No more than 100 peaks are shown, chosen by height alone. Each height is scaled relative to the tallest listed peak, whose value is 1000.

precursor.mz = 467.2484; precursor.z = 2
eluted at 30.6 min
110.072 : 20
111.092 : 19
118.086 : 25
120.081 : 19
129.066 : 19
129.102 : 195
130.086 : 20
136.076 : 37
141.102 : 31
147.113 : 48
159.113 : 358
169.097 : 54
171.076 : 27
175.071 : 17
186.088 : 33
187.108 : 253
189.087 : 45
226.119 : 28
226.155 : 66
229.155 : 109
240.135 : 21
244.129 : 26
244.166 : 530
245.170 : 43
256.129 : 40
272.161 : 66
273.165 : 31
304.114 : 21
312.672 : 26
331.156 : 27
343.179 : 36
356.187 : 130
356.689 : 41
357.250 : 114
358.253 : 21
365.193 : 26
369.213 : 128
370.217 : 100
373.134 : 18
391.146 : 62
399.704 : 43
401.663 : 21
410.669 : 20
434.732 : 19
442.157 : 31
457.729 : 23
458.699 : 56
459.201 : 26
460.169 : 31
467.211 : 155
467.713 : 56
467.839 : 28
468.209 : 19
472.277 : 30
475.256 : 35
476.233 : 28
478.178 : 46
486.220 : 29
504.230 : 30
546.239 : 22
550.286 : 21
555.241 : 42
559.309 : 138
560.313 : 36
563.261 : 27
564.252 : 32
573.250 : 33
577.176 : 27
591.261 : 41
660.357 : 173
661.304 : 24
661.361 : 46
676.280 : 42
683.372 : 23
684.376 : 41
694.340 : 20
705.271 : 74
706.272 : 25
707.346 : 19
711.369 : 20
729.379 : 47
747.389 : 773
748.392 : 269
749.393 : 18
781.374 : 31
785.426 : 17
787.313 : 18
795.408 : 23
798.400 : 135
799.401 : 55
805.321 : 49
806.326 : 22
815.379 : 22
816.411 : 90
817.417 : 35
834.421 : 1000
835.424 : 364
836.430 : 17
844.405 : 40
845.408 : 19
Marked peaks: y1 +K = 147.113; y2 +P = 244.166; y3 +L = 357.250; y4 +D = 472.277; y5 +S = 559.309; y6 +T = 660.357; y7 +S = 747.389; y8 +S = 834.421; b2 +VS = 187.108; y1-18 = 129.102; y1-17 = 130.086; y2-18 = 226.155; y7-18 = 729.379; y7-18(2+) = 365.193; y8-18 = 816.411; b2-18 = 169.097; b3-18 = 256.129; a2 = 159.113; int ST-18 = 171.076; int SS = 175.071; int ST = 189.087; int TSD = 304.114; int STSD = 391.146; y2 M+1 = 245.170; y3 M+1 = 358.253; y5 M+1 = 560.313; y6 M+1 = 661.361; y7 M+1 = 748.392; y7 M+2 = 749.393; y8-18 M+1 = 817.417; y8 M+1 = 835.424; y8 M+2 = 836.430
ID: VSSTSDLPK [0.99]
Theoretical neutral mass: 932.4815 Da
Precursor mass error: +0.8 ppm
Intensity explained: 65%
Bond coverage: 8 of 8
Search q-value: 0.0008
Protein match: Hydroxymethylglutaryl-CoA synthase, mitochondrial (HMGCS2, P54868)
Stretches of unproven order: none

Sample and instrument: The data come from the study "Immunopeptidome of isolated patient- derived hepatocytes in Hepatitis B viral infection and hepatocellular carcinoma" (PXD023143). The sample was obtained from Homo sapiens. Experimental condition: extract: HLA-I bound peptides (immunoprecipitation). Was there a digestion step? No, the peptides were measured without protease treatment. For these measurements the instrument was Orbitrap Fusion Lumos and fragmentation was done by HCD.